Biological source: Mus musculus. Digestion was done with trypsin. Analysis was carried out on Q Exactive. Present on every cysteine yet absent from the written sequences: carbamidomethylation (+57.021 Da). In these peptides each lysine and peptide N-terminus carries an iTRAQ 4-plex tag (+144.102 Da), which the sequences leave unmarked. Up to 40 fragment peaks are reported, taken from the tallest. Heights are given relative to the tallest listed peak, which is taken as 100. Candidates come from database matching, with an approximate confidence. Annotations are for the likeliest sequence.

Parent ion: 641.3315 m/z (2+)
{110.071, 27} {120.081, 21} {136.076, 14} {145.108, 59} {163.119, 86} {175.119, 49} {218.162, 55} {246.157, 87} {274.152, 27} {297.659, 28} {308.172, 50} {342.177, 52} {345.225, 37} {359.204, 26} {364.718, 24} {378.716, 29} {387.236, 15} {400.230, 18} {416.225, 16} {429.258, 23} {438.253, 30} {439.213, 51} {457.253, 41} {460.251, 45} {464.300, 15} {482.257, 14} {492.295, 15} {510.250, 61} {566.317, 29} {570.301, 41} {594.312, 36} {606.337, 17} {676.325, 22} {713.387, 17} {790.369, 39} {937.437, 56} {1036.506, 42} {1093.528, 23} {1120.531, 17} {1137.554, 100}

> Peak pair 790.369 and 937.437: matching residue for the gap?
A gap of 147.068 fits phenylalanine (F), residue mass 147.068.

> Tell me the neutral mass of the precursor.
The value is 1280.648 Da, the product of (m/z − 1.00728) and 2.

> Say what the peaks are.
175.119 [y(1)], 359.204 [y(3)], 460.251 [y(4)], 676.325 [y(6)], 790.369 [y(7)], 937.437 [y(8)], 1036.506 [y(9)], 246.157 [b(1)], 345.225 [b(2)], 492.295 [b(3)], 606.337 [b(4)], 342.177 [y(3)-NH3], 218.162 [a(1)], 464.300 [a(3)], 120.081 [Imm-F], 145.108 [cleaved tag]

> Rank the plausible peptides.
TVFNSETPSR
Confidence: 99%
Could also be: none found